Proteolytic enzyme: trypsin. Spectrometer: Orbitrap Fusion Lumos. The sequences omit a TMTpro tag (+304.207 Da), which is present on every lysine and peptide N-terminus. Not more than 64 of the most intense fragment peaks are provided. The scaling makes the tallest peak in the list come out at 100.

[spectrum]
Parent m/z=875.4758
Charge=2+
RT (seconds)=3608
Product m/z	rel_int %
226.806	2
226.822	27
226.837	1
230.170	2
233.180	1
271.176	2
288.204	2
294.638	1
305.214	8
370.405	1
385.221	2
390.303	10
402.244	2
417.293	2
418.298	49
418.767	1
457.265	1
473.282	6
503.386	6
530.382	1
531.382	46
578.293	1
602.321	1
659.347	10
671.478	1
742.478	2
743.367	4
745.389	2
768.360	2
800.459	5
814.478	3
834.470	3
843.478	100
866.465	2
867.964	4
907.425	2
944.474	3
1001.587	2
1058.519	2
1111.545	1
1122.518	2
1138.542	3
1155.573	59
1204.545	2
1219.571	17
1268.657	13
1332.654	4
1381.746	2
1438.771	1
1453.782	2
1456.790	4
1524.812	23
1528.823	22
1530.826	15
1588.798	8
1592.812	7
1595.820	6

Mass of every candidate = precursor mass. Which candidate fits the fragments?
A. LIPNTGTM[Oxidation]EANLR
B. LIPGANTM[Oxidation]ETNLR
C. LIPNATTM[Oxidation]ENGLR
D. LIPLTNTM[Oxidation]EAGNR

A, that is, LIPNTGTM[Oxidation]EANLR. Per candidate, the matched b and y ions number 12 for A, 7 for B, 7 for C and 5 for D.

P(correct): 0.99
Peak identities: 843.48: p-CH4SO++, 1155.57: y11-CH4SO, 418.30: b1, 531.38: b2, 1219.57: y11, 1268.66: y12-CH4SO, 390.30: a1, 305.21: whole tag, 503.39: a2, 473.28: y4, 1332.65: y12, 944.47: y9-CH4SO, 742.48: b4, 385.22: y3-NH3, 1122.52: y10, 288.20: y2, 907.43: y8, 866.47: p-H2O++, 1001.59: b7, 1058.52: y10-CH4SO, 402.24: y3, 271.18: y2-NH3, 602.32: y5